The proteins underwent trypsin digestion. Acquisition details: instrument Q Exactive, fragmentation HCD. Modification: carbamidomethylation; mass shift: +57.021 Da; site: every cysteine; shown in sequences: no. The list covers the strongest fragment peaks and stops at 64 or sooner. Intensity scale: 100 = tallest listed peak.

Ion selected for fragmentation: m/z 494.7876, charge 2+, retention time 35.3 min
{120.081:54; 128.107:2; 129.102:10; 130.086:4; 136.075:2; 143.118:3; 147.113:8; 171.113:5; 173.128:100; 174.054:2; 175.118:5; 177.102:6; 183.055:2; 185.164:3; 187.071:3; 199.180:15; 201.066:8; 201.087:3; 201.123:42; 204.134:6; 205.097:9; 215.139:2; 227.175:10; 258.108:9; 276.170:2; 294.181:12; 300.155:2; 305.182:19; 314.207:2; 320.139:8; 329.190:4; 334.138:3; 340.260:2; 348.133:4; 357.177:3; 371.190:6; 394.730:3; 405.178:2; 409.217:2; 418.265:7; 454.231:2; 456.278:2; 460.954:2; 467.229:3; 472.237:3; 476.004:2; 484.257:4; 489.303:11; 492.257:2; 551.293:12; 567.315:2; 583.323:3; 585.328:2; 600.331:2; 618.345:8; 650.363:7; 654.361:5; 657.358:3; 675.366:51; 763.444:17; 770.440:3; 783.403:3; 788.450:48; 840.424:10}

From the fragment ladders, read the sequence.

Precursor m/z = 494.7876, charge = 2+, neutral mass = 987.561 Da.

y ladder from the C-terminus, baseline water + proton = 19.018:
y1 147.113: +128.095 = K
y2 204.134: +57.021 = G
y3 305.182: +101.048 = T
y4 418.265: +113.083 = L/I
y5 489.303: +71.038 = A
y6 618.345: +129.042 = E
y7 675.366: +57.021 = G
y8 788.450: +113.084 = L/I
Step from the final y ion to the whole peptide (MH+): 200.12 = a gap (could be L/I + S, or T + V, in either order)

With a proton (1.007) as the starting point, the b ladder from the N-terminus reads:
b2 201.123: +200.116 = a gap (could be L/I + S, or T + V, in either order)
b3 314.207: +113.084 = L/I

Putting the steps together: [gap 200.116]LGEALTGK. This is not a full sequence. L stands for leucine or isoleucine, which have the same mass.

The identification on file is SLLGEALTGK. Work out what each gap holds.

SL accounts for the 200.116 gap (calc. 200.116).
Calculated mass 987.560 Da; observed 987.561 Da.

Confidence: very high
Assigned peaks: 173.128 a2, 675.366 y7, 788.450 y8, 201.123 b2, 305.182 y3, 199.180 int LL-CO, 489.303 y5, 227.175 int LL, 129.102 y1-H2O, 258.108 int GEA, 147.113 y1, 618.345 y6, 418.265 y4, 204.134 y2, 371.190 int LGEA, 171.113 int LG, 130.086 y1-NH3, 657.358 y7-H2O, 770.440 y8-H2O, 143.118 int LG-CO, 394.730 y8++, 187.071 int GE, 201.087 int EA, 314.207 b3, 300.155 int LGE, 215.139 int LT, 600.331 y6-H2O